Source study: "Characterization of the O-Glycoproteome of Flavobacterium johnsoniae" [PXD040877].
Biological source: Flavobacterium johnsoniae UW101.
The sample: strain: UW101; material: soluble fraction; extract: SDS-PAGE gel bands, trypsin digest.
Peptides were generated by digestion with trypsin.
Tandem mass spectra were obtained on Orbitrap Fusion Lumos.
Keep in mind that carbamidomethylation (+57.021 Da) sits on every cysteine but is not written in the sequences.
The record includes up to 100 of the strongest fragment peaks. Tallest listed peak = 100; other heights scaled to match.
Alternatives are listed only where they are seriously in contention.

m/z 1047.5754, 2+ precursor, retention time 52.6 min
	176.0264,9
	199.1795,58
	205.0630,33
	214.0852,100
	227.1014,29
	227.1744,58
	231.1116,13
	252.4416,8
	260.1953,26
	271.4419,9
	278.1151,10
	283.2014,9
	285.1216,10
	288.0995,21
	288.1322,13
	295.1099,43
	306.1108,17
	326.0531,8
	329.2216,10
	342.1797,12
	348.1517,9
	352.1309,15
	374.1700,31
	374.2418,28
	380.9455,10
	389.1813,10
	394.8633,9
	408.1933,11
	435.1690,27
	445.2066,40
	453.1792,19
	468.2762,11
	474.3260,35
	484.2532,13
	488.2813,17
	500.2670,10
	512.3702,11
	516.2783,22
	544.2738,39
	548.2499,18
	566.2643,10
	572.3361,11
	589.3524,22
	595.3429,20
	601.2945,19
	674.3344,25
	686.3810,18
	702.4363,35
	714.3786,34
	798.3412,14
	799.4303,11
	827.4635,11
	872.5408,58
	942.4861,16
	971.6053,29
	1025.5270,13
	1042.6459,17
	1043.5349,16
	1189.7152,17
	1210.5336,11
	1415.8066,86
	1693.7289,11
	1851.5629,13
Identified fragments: a2 (199.1795); b2 (227.1744); y2 (260.1953); internal-M(ox)GT-H2O (288.0995); internal-M(ox)GT (306.1108); internal-EFA (348.1517); internal-FM(ox)G (352.1309); internal-PEF (374.1700); b3 (374.2418); internal-IFM(ox) (408.1933); internal-PEFA (445.2066); internal-FM(ox)GT (453.1792); y4 (474.3260); internal-PEFAV (544.2738); y5 (589.3524); internal-PEFAVG (601.2945); y6 (702.4363); y8 (872.5408); y9 (971.6053); y10 (1042.6459); y11 (1189.7152); y13 (1415.8066)
Best candidate: IIFM(ox)GTPEFAVGILDTIIK (confident)
Mods: oxidation on M4 | Chemical formula: C99H160N20O27S | Precursor error: -5.7 ppm | Cleavages seen: 11 of 18 | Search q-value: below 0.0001 | Organism: Flavobacterium johnsoniae | Measured neutral mass: 2093.136 Da